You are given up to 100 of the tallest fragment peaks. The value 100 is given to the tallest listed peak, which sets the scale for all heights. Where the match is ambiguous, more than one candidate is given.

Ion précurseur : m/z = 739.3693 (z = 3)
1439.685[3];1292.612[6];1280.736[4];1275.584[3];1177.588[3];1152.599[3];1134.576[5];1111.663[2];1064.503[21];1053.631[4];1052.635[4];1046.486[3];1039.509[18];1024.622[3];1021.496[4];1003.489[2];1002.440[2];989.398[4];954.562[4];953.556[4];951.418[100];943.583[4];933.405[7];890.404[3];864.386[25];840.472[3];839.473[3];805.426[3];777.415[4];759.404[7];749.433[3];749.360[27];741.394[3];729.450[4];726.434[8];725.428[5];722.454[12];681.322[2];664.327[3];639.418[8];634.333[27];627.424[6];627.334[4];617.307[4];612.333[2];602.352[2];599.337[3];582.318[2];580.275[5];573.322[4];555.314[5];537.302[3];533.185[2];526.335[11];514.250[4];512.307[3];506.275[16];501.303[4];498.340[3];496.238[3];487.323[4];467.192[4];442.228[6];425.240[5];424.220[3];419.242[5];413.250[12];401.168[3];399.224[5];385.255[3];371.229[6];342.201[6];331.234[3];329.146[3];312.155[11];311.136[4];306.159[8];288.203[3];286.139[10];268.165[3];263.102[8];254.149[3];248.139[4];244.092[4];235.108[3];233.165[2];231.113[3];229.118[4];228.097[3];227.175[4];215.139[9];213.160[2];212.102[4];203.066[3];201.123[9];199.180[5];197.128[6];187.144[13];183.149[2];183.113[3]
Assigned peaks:
* 951.418 = y8
* 749.360 = y6
* 634.333 = y5
* 864.386 = y7
* 1064.503 = y9
* 1039.509 = b10
* 506.275 = y4
* 187.144 = a2
* 201.123 = internal IS
* 215.139 = b2
* 306.159 = y2
* 263.102 = internal FD
* 933.405 = y8-H2O
* 759.404 = b8-H2O
* 342.201 = internal DLI
* 442.228 = b5-H2O
* 1292.612 = y11
* 197.128 = b2-H2O
* 199.180 = internal LI-CO
* 555.314 = b6-H2O
* 419.242 = y3
* 1134.576 = b11-H2O
* 573.322 = b6
* 229.118 = internal DL
* 227.175 = internal LI
* 617.307 = y5-NH3
* 244.092 = internal DQ
* 777.415 = b8
* 1021.496 = b10-H2O
* 467.192 = internal GFFD
* 1177.588 = y10
* 1439.685 = y12
* 1275.584 = y11-NH3
* 1046.486 = y9-H2O
* 254.149 = b3-H2O
* 183.113 = internal IS-H2O
* 1152.599 = b11
* 203.066 = internal SD
* 235.108 = internal FD-CO
* 612.333 = b7-H2O
Peptide matches:
1) LTGSTLGFFDLISDDQSIMR (prob. 99%)
Modified residues: none | Elemental formula: C97H154N24O33S | Cleavages seen: 13 of 19 | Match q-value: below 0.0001 | Protein: histidine kinase (CT0531, Q8KF01) | Position in protein: 179-198 | Protein's organism: Chlorobaculum tepidum

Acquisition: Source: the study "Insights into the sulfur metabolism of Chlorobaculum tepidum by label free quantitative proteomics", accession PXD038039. Taxon: Chlorobaculum tepidum TLS. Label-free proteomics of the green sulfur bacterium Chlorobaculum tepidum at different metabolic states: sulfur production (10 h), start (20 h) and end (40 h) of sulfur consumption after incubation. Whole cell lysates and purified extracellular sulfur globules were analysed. Sample conditions: material: whole cell lysate; time: 20 hours post incubation. Digestion of the proteins employed trypsin. Frag. method: HCD.